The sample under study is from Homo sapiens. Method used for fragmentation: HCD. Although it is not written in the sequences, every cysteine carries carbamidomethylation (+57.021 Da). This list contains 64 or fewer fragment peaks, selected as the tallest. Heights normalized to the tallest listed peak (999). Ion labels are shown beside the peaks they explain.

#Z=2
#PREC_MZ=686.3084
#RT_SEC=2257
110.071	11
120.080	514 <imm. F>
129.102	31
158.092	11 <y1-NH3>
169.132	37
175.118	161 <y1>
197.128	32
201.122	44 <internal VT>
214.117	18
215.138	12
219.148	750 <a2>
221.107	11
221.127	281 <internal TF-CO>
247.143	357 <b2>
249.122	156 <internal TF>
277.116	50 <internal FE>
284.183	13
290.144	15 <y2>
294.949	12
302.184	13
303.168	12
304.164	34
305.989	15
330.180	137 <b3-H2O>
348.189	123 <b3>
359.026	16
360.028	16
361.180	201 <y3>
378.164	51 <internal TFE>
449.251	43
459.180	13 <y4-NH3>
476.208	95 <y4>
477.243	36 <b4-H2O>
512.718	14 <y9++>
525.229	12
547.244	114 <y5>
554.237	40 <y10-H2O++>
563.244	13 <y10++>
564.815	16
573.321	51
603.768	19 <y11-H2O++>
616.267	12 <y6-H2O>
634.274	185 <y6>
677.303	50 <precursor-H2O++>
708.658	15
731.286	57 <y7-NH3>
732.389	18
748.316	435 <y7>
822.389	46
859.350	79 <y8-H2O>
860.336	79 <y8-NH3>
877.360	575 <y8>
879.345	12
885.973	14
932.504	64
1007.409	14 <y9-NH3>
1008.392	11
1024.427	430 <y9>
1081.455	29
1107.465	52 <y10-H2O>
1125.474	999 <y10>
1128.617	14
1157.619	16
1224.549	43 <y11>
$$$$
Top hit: FVTFENSADADR, probability 0.99
Modifications: none | Chemical formula: C59H86N16O22 | Theoretical neutral mass: 1370.6103 Da | Intensity explained: 91% | Backbone bonds with an ion: 11 of 11 | Precursor neutral mass: 1370.602 Da | Stretches of unproven order: none